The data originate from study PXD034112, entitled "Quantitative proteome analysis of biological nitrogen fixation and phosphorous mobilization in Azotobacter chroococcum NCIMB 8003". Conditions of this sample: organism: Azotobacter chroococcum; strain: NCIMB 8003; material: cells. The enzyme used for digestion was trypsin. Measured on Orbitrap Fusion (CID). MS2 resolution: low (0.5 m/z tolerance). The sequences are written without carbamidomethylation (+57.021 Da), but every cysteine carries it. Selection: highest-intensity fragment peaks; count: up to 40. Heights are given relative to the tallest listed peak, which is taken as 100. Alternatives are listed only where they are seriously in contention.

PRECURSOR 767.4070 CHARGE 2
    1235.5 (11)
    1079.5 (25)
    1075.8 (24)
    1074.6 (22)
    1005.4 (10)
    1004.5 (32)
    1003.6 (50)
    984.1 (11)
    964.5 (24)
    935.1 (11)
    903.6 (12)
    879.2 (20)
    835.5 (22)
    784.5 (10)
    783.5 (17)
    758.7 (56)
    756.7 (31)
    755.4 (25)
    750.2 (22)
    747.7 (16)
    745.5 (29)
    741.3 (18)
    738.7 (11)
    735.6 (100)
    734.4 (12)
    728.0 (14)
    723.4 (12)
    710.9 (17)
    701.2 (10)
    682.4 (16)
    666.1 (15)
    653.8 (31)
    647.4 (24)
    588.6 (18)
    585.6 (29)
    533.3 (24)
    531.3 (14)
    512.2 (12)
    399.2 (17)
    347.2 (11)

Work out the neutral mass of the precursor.
1532.799 Da [(m/z − 1.00728) × 2].

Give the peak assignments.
{"399.2": "y3 +SHR", "512.2": "y4 +I", "682.4": "y6 +AV", "783.5": "y7 +T", "1003.6": "y9 +GY", "1074.6": "y10 +A", "347.2": "b3 +M[Oxidation]AQ", "531.3": "b5 +LA", "734.4": "b7-NH3", "723.4": "a7", "758.7": "precursor-H2O++", "784.5": "y7 isotope", "1004.5": "y9 isotope"}

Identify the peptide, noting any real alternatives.
M[Oxidation]AQLAGYTAVISHR
Reliability: 99%